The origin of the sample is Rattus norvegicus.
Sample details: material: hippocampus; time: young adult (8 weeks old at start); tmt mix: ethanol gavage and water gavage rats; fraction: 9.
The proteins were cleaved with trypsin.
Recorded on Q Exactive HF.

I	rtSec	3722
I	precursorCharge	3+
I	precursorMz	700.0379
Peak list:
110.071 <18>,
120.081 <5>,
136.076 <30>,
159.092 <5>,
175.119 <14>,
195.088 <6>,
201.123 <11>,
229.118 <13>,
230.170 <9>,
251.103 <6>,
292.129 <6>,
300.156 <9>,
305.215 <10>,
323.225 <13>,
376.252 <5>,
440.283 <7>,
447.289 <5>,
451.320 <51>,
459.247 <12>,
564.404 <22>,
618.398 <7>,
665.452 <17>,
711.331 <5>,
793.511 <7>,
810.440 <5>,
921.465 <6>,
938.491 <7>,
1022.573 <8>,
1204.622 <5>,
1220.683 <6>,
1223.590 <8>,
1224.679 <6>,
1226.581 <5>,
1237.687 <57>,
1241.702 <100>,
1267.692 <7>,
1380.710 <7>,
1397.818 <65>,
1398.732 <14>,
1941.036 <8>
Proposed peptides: {"VEAAQETVADYQQTIK(+304.21)": 0.90}
Chemical formula: C85[13C]7H149N21[15N]2O32
Calculated monoisotopic mass: 2097.0915 Da
Matched intensity: 29%
Cleavages seen: 6 of 15
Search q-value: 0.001
Precursor neutral mass: 2097.092 Da
Order taken from the database: V1-E2, A4-Q12
Fragment assignments: 451.320 is y1, 136.076 is immonium Y, 564.404 is y2, 665.452 is y3, 229.118 is b2, 201.123 is a2, 305.215 is whole tag, 300.156 is b3, 793.511 is y4, 711.331 is b7-H2O